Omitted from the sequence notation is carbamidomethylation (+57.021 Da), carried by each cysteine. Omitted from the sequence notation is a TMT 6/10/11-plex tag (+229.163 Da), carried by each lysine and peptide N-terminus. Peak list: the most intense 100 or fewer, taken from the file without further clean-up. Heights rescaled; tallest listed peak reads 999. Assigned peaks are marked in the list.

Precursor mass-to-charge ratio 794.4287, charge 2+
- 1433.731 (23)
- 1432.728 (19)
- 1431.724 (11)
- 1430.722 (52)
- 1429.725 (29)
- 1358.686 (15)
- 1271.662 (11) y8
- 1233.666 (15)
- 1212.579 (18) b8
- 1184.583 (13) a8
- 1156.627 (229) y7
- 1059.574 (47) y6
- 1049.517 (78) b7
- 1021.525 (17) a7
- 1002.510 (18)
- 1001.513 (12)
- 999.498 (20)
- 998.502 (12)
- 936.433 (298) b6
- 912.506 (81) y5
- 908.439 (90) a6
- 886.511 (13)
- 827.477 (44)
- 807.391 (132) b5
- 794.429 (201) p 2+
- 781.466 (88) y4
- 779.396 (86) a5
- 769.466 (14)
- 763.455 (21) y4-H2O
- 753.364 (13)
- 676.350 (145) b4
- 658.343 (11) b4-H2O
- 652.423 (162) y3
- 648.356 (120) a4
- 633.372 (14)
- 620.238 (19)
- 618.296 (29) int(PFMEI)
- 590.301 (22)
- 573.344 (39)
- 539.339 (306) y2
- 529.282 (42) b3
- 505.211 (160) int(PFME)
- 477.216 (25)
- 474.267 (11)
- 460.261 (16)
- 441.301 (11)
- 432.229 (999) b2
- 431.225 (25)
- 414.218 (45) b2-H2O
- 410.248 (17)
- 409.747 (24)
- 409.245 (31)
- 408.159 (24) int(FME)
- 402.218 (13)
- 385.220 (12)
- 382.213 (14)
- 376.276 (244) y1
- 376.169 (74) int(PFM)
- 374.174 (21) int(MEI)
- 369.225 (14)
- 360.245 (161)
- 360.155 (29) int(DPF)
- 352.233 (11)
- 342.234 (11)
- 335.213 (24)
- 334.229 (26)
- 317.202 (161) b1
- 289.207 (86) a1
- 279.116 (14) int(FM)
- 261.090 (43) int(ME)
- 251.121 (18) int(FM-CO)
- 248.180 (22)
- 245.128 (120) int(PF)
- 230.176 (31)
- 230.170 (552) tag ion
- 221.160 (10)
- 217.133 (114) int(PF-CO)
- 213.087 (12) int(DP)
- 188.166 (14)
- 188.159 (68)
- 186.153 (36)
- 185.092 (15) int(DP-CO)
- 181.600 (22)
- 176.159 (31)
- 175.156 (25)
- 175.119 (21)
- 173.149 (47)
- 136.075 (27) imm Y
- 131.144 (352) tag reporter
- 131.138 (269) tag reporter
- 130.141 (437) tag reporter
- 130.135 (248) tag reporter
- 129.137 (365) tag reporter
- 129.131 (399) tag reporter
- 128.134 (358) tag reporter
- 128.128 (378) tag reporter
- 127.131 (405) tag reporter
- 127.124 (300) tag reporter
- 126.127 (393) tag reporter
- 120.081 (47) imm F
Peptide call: SDPFMEIYK, probability 99%
Mods: only the fixed ones; Elemental formula: C68[13C]8H116N12[15N]2O20S; Theoretical neutral mass: 1586.8420 Da; Precursor mass error: +0.5 ppm; Intensity explained: 88%; Protein: Copine-6 (Cpne6, A6KH05); Protein positions: 172-180; Observed mass: 1586.843 Da
Further peaks fit a co-eluting peptide: TELPVTENVQTIPPPYVVR (3+), giving y1 175.119, b2 460.261, b3 573.344, y5 633.372, b5 769.466, y7 827.477

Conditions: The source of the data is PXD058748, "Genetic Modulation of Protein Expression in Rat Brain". Sample source (organism): Rattus norvegicus. The sample: material: whole brain. Digestion enzyme: trypsin. The instrument was Orbitrap Fusion, and the fragmentation method was HCD.